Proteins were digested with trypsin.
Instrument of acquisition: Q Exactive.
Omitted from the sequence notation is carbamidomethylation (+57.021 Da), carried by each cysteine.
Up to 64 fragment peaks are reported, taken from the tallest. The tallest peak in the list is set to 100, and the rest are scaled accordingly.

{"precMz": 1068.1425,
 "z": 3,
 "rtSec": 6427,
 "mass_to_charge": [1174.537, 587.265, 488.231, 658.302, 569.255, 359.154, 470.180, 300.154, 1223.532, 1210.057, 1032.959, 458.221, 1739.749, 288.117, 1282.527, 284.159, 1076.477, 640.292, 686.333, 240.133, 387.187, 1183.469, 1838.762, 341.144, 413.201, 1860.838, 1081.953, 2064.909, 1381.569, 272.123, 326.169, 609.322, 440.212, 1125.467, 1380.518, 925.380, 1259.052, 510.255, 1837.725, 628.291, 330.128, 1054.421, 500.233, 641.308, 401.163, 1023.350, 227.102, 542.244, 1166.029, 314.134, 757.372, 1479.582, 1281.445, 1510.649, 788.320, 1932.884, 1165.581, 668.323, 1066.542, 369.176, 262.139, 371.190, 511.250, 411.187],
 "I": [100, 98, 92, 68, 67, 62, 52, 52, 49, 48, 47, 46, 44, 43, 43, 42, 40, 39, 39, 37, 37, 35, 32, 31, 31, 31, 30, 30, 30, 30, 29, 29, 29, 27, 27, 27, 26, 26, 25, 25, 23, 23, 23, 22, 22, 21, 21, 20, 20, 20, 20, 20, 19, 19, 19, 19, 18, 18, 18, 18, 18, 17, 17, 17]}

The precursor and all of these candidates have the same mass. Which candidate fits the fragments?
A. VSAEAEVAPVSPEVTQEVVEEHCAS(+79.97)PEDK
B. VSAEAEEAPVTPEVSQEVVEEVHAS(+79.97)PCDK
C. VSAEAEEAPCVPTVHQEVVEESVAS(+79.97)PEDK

A

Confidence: very high
Annotated peaks: 227.102 = int. PE; 240.133 = b3-H2O; 262.139 = y2; 272.123 = int. AEA; 284.159 = int. PVS; 288.117 = int. SAE; 300.154 = int. AEV; 314.134 = int. SPE; 326.169 = int. PEV; 330.128 = int. EAE; 341.144 = int. TQE-H2O; 359.154 = int. TQE; 369.176 = b4-H2O; 371.190 = int. AEVA; 387.187 = b4; 401.163 = int. AEAE; 413.201 = int. VSPE; 440.212 = b5-H2O; 458.221 = b5; 488.231 = y4; 510.255 = int. PVSPE; 569.255 = b6-H2O; 587.265 = b6; 609.322 = int. PVSPEV; 628.291 = y6-H3PO4; 668.323 = b7-H2O; 686.333 = b7; 757.372 = b8; 788.320 = y7-H3PO4; 925.380 = y8-H3PO4; 1023.350 = y8; 1032.959 = y18-H3PO4++; 1054.421 = y9-H3PO4; 1076.477 = y19-H3PO4++; 1081.953 = y18++; 1125.467 = y19++; 1174.537 = y21-H3PO4++; 1183.469 = y10-H3PO4; 1210.057 = y22-H3PO4++; 1223.532 = y21++; 1259.052 = y22++; 1281.445 = y10; 1282.527 = y11-H3PO4; 1380.518 = y11; 1479.582 = y12; 1510.649 = y13-H3PO4; 1739.749 = y15-H3PO4; 1837.725 = y15; 2064.909 = y18-H3PO4